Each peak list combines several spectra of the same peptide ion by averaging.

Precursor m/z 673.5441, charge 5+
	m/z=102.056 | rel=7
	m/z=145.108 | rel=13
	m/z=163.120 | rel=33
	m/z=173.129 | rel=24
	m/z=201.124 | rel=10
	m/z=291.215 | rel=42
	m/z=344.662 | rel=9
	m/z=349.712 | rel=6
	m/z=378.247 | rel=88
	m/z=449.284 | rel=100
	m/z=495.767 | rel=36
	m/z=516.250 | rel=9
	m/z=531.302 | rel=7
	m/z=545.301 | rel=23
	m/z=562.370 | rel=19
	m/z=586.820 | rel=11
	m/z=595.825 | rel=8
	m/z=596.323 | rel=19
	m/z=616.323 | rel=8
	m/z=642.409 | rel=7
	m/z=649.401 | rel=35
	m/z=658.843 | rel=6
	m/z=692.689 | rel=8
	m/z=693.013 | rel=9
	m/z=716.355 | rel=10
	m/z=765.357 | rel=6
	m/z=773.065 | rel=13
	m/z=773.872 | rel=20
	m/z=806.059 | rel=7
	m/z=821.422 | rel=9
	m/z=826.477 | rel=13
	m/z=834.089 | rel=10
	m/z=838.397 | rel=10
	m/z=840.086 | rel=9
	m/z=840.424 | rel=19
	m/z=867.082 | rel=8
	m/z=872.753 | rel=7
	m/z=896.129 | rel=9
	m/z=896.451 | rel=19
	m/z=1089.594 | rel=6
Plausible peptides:
- (itraq4)-SK(itraq4)GHYEVT(ph)GSDDEAGK(itraq4)LQGSGVSLASK(itraq4) | 70%
- (itraq4)-SK(itraq4)GHYEVTGS(ph)DDEAGK(itraq4)LQGSGVSLASK(itraq4) | 30%
The site of the modification is ambiguous.
Assignments, taking the likeliest candidate: 291.215 = y1; 378.247 = y2; 449.284 = y3; 562.370 = y4; 649.401 = y5; 349.712 = b4 2+; 495.767 = b6 2+; 1089.594 = b7; 545.301 = b7 2+; 872.753 = b21 3+; 586.820 = b8-H3PO4 2+; 658.843 = b10-H3PO4 2+; 716.355 = b11-H3PO4 2+; 773.872 = b12-H3PO4 2+; 838.397 = b13-H3PO4 2+; 173.129 = internal SL-CO; 201.124 = internal SL; 102.056 = immonium E; 145.108 = cleaved tag

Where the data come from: Organism: Mus musculus. Fragmentation was carried out by HCD.